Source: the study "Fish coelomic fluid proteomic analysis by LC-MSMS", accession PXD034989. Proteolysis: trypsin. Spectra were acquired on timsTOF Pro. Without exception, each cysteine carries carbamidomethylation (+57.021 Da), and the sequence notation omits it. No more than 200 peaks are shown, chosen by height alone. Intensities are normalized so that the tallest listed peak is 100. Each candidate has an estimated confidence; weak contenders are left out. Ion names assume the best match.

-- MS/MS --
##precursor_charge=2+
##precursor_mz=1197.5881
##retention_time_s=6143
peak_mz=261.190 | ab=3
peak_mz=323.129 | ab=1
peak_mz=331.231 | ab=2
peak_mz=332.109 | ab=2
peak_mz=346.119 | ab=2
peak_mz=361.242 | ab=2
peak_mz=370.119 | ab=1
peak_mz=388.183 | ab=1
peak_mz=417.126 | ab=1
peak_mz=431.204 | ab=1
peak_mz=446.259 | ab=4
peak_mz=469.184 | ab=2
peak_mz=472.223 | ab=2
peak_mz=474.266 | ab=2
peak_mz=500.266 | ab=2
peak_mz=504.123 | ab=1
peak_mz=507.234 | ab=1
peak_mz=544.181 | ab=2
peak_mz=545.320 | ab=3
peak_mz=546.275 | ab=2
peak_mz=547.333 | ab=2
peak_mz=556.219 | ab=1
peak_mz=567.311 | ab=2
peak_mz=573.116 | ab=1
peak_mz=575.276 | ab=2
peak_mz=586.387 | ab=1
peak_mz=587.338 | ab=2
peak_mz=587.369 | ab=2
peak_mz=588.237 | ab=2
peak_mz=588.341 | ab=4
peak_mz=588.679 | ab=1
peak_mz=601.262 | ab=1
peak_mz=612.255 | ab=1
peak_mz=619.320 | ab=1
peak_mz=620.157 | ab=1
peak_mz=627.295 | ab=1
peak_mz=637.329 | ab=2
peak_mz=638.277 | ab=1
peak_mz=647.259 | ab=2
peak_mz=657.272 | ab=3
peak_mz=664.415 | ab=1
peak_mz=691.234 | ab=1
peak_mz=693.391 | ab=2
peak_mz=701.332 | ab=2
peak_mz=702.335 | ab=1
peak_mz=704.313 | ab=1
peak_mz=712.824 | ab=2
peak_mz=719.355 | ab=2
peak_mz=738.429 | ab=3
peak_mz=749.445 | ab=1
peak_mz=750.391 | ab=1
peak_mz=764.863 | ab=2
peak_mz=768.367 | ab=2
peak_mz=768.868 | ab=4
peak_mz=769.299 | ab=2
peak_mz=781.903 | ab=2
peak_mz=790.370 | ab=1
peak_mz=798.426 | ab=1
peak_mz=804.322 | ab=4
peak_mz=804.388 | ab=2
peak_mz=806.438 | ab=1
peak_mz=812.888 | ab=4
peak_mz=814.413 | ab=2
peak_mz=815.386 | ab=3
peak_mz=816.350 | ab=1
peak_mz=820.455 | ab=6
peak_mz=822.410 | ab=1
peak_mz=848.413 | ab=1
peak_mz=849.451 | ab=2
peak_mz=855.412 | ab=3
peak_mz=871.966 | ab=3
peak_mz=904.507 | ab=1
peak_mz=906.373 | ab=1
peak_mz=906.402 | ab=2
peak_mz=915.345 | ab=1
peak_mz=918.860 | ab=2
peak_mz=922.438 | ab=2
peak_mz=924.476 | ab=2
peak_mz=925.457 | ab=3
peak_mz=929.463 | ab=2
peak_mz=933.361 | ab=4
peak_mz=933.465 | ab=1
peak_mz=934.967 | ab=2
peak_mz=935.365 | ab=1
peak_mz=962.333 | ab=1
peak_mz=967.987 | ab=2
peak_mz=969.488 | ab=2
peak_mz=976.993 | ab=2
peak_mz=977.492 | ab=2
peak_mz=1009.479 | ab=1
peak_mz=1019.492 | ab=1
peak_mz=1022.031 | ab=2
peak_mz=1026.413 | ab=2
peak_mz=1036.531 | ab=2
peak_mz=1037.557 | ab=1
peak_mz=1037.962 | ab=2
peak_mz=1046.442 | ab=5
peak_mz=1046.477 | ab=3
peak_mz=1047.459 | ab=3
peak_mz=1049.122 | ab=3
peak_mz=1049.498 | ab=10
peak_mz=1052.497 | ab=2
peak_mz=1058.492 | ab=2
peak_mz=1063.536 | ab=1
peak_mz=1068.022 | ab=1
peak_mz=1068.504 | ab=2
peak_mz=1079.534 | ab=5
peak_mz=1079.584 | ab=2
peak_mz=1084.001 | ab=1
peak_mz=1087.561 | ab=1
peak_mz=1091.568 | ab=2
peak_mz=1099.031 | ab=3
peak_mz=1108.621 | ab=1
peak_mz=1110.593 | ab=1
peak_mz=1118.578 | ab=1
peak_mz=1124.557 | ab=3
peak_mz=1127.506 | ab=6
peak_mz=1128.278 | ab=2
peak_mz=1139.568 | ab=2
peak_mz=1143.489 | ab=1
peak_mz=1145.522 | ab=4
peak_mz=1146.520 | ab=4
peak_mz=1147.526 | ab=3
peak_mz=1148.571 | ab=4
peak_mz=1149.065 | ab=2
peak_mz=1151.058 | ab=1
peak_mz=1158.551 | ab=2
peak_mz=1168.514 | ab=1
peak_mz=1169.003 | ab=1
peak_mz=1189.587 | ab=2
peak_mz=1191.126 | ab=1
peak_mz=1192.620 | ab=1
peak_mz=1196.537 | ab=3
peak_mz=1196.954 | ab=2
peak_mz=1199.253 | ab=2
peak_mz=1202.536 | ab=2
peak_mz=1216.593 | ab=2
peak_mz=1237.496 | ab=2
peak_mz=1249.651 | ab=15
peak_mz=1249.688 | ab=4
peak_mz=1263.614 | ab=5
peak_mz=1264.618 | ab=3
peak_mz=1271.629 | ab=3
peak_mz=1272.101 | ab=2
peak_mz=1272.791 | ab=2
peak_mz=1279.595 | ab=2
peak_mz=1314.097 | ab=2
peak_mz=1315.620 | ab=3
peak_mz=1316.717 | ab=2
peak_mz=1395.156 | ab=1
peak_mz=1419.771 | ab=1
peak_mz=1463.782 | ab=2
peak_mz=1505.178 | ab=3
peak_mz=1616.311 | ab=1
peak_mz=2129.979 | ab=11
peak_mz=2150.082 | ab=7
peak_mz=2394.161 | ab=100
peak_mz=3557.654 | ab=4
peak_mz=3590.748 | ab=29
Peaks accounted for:
331.231  y3
446.259  y4
545.320  y5
820.455  y7
1079.534  y9
1192.620  y10
1249.651  y11
332.109  b3
804.322  b7
933.361  b8
1046.442  b9
1145.522  b10
1202.536  b11
1315.620  b12
657.272  b6-H2O
915.345  b8-H2O
1127.506  b10-H2O
2394.161  precursor
1146.520  b10 M+1
1147.526  b10 M+2
Rank 1: SEDITEEELVGLMQQFVDLAK (very high)
Modifications: none
Formula: C104H168N24O38S
Theoretical neutral mass: 2393.1672 Da
Precursor mass error: -2.3 ppm
Explained intensity: 36%
Source protein: carbonyl reductase (NADPH) (cbr1, A0A8C9YDL9)
Location: 158-178
Order taken from the database: S1-D3, I4-E7, M13-Q14, Q15-F16, L19-K21
Probable co-eluting peptide: VSHQAVLSVDETGTEAAAVSTIEVMPM[Oxidation]SM[Oxidation]PETIK (3+, m/z 1197.58): y3 361.242, y5 587.338, b10 1036.531, y10 1196.537